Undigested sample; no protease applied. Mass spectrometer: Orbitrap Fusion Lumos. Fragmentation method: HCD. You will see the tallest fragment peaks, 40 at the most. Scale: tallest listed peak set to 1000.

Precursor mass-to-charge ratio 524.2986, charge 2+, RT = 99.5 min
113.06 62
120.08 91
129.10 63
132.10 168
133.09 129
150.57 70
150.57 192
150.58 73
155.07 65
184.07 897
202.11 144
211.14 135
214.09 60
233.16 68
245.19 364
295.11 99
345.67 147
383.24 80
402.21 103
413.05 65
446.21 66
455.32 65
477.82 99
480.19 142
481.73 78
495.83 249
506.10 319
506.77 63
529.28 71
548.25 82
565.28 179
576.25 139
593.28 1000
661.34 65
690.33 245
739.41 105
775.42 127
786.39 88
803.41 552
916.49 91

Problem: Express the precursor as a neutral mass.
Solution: Computed: 1046.583 Da. Method: (m/z − 1.00728) × 2.

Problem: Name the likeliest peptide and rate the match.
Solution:
1. FM[Oxidation]ANIPLLL - confident

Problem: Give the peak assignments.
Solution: {"b5": 593.28, "b7": 803.41, "y2": 245.19, "b6": 690.33, "a5": 565.28, "y1": 132.10, "b4": 480.19, "b5-NH3": 576.25, "int(IP)": 211.14, "a7": 775.42, "b7-CH4SO": 739.41, "b2": 295.11, "imm F": 120.08, "b8": 916.49, "b7-NH3": 786.39, "b5-CH4SO": 529.28, "int(M[Oxidation]ANI)": 446.21, "y4": 455.32}

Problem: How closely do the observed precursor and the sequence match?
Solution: Expected m/z 524.2990; deviation -0.8 ppm.

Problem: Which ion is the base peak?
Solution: m/z: 593.28 | Ion: b5 | Description: the first 5 residues (FMANI), charge 1+